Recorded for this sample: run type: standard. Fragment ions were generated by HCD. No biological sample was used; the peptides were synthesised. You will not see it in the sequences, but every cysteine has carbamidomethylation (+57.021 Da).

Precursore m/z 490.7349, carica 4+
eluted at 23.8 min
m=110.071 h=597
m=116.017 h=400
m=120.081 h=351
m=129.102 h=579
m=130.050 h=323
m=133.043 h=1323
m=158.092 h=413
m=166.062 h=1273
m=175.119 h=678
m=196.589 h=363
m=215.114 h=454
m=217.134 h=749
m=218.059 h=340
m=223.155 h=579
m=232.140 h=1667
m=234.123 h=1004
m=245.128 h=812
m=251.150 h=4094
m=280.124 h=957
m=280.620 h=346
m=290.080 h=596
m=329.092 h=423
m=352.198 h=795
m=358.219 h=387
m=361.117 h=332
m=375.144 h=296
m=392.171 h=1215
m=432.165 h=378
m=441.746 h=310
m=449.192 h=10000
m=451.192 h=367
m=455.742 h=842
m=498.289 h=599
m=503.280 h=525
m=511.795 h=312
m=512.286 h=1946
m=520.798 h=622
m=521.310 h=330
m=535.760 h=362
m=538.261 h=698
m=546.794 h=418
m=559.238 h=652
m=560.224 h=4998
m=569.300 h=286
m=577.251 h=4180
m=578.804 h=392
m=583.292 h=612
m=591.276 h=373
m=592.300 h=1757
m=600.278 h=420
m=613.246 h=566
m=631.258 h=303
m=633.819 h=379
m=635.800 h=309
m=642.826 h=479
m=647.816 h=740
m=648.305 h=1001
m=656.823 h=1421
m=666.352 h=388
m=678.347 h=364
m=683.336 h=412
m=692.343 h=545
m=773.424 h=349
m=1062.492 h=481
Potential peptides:
1. IHTGEKPFLCEAQGCGR | very strong
Mods: only the fixed ones; Chemical formula: C82H130N26O26S2; Theoretical neutral mass: 1958.9091 Da; Error: +0.7 ppm; Intensity explained: 77%; Backbone bonds with an ion: 13 of 16; Order not fixed by the main ion series: I1-H2, G4-E5, P7-F8
Matched peaks:
175.12  y1
232.14  y2
392.17  y3
196.59  y3^2+
449.19  y4
577.25  y5
251.15  b2
352.20  b3
538.26  b5
666.35  b6
455.74  b8^2+
512.29  b9^2+
592.30  b10^2+
656.82  b11^2+
692.34  b12^2+
158.09  y1-NH3
215.11  y2-NH3
375.14  y3-NH3
432.17  y4-NH3
560.22  y5-NH3
631.26  y6-NH3
503.28  b9-H2O^2+
583.29  b10-H2O^2+
647.82  b11-H2O^2+
648.31  b11-NH3^2+
683.34  b12-H2O^2+
223.16  a2
217.13  int. PF-CO
218.06  int. GC
245.13  int. PF
290.08  int. CE
361.12  int. CEA
110.07  imm H
120.08  imm F
133.04  imm C(cam)